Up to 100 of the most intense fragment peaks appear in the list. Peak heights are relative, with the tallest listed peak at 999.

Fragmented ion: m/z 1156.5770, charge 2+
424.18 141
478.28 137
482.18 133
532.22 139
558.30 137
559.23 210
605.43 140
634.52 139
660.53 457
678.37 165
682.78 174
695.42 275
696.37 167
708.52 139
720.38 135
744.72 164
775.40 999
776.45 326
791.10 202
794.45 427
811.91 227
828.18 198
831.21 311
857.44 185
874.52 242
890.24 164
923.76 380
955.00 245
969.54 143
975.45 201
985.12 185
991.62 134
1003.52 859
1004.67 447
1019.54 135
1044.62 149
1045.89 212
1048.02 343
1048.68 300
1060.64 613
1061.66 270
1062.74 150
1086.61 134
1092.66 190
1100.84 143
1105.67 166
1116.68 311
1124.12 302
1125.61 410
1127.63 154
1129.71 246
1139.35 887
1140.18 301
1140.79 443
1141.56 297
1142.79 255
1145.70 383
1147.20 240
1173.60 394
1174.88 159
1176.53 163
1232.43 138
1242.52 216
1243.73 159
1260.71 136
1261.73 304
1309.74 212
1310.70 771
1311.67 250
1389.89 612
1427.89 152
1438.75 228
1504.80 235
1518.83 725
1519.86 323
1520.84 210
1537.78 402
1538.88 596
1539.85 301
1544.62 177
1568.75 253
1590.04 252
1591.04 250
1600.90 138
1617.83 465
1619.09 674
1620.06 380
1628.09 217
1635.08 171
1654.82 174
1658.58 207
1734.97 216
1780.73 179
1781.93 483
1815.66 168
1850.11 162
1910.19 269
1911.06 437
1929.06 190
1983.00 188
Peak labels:
532.22,y5
695.42,y6 +Y
794.45,y7 +V
923.76,y8 +E
1139.35,y10 +SE
1309.74,y12 +GI
1438.75,y13 +E
1537.78,y14 +V
1815.66,y16 +YD
660.53,b5
775.40,b6 +D
874.52,b7 +V
1003.52,b8 +E
1060.64,b9 +G
1173.60,b10 +I
1260.71,b11 +S
1389.89,b12 +E
1518.83,b13 +E
1617.83,b14 +V
1780.73,b15 +Y
1048.02,b18++ +ENA
678.37,y6-NH3
857.44,b7-NH3
1600.90,b14-NH3
975.45,a8
776.45,b6 13C
1004.67,b8 13C
1061.66,b9 13C
1140.18,y10 13C
1519.86,b13 13C
Proposed sequence: ILNRYDVEGISEEVYENAAK
Match confidence: very strong
Chemical formula: C101H158N26O36
Theoretical neutral mass: 2311.1332 Da
Intensity explained: 41%
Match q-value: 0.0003
Order not fixed by the main ion series: I1-R4, E16-A18, A19-K20

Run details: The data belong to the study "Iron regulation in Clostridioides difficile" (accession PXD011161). The sample was taken from Clostridioides difficile 050-P50-2011. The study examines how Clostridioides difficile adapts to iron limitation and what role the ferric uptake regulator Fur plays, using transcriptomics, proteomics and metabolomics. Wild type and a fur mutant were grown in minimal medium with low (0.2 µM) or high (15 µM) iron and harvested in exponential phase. Sample conditions: material: cells (cytoplasmic proteome); genotype: wild type; treatment: low iron; dose: 0.2 µM iron; time: exponential growth phase; medium: Clostridium difficile minimal medium (CDMM). Digested with trypsin. MS2 spectra: CID, acquired on LTQ Orbitrap Elite. Fragments were measured at unit resolution, so match them within 0.5 m/z.